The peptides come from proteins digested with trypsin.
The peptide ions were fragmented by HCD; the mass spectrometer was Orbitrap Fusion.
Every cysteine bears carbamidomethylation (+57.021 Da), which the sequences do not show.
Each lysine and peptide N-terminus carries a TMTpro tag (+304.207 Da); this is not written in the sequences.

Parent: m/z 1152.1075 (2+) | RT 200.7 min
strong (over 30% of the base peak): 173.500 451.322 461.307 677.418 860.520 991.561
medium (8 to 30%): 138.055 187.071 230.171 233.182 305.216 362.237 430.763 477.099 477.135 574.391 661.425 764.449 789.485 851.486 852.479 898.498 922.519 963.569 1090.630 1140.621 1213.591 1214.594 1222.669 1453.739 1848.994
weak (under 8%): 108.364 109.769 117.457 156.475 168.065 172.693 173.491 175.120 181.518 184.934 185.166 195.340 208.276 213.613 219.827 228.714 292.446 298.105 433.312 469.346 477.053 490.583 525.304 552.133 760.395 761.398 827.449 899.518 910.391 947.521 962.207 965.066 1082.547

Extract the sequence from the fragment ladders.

The precursor is at m/z 1152.1075, its charge is 2+, and its neutral mass is 2302.200 Da.

y series read C-terminus first; origin at water plus a proton (19.018):
y1 451.322: +432.304 = K(+304.21)
y3 677.418: +226.096 = a gap that may be E + P (this step gives no order)
y4 764.449: +87.031 = S
y5 851.486: +87.037 = S
y6 922.519: +71.033 = A
y7 1082.547: +160.028 = C(+57.02)
y8 1213.591: +131.044 = M
From the final y ion to the whole peptide (MH+): 1089.62 = residues left unassigned

Stepping through the b ions from the N-terminus, beginning from a proton (1.007):
b1 362.237: +361.230 = G with the terminal +304.21
b2 461.307: +99.070 = V
b3 574.391: +113.084 = L/I
b4 661.425: +87.034 = S
b5 789.485: +128.060 = Q
b6 860.520: +71.035 = A
b7 991.561: +131.041 = M
b8 1090.630: +99.069 = V

These singly charged ions give only part of the sequence: GVLSQAMVMCASS<226.096>K. L is written for L/I.

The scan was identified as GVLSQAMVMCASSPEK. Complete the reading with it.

PE accounts for the 226.096 gap (calc. 226.095).
The whole peptide comes to 2302.198 Da, against 2302.200 measured.

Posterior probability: 0.99
Fragment ions: 451.322 (y1), 677.418 (y3), 764.449 (y4), 851.486 (y5), 922.519 (y6), 1082.547 (y7), 1213.591 (y8), 362.237 (b1), 461.307 (b2), 574.391 (b3), 661.425 (b4), 789.485 (b5), 860.520 (b6), 991.561 (b7), 1090.630 (b8), 433.312 (a2), 963.569 (a7), 305.216 (intact tag), 1214.594 (y8 isotope)